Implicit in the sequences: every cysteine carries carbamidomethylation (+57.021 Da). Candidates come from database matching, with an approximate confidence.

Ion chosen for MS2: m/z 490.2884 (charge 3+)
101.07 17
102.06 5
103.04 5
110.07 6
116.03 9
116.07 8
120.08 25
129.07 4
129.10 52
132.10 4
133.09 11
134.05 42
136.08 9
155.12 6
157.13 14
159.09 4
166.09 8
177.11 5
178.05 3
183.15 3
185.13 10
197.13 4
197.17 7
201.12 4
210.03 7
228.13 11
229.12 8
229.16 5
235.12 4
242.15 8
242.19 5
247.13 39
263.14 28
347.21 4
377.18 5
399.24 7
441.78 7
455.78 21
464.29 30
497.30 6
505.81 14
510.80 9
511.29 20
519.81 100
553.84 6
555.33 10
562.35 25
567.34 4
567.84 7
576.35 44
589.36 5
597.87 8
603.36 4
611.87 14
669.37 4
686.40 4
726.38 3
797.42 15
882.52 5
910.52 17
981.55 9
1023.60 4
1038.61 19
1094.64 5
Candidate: KLAGERAALQLALD
Reliability: confident
Theoretical neutral mass: 1467.8409 Da; Precursor error: +1.7 ppm; Backbone bonds with an ion: 7 of 13; Neutral mass: 1467.843 Da
Interpreted peaks: 519.81 = b10++, 576.35 = b11++, 134.05 = y1+, 247.13 = y2+, 455.78 = b9++, 511.29 = b10-NH3++, 1038.61 = b10+, 101.07 = immonium Q, 157.13 = LA-CO internal, 611.87 = b12++, 185.13 = LA internal, 510.80 = b10-H2O++, 116.03 = y1-H2O+, 242.15 = LQ internal, 229.12 = y2-H2O+, 567.84 = b11-NH3++, 399.24 = b8++, 242.19 = b2+, 102.06 = immonium E, 177.11 = b4-NH3++, 603.36 = b12-NH3++, 567.34 = b11-H2O++, 129.07 = AG internal

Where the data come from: The specimen is from Macrostomum lignano. Sample details: strain: DV1; material: tail tissue; extract: deglycosylated. The protein sample was treated with Lys-N for digestion. Acquisition details: instrument Q Exactive, fragmentation HCD.